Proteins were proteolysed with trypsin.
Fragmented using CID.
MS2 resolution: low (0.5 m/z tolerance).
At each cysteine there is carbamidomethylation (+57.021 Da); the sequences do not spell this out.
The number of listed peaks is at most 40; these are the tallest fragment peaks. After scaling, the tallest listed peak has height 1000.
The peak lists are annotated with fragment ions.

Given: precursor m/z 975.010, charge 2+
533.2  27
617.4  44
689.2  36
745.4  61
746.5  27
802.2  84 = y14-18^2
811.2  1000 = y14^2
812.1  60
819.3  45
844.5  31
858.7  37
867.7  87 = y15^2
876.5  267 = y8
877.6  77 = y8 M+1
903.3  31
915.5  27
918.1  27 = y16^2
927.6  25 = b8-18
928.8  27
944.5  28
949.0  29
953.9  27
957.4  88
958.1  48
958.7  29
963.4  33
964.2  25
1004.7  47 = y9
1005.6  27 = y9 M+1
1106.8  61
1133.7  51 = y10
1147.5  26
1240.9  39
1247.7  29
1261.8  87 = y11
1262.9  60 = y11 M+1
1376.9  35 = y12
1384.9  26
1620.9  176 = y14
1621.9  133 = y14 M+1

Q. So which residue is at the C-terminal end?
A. Arginine (R)

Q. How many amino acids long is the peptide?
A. 17 residues in total.

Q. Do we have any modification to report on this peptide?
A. None.

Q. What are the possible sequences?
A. NTIPFDQEKPFVTSGIR
Confidence: secure, 99%
Not ruled out: nothing close

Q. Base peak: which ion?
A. m/z 811.2: y14^2, the last 14 residues (PFDQEKPFVTSGIR), charge 2+.

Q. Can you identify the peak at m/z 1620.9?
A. m/z 1620.9, ion y14, the last 14 residues (PFDQEKPFVTSGIR), charge 1+.

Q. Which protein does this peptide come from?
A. Serine hydroxymethyltransferase (glyA, A6QIV7), residues 342 to 358.

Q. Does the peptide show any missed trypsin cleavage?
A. No missed sites.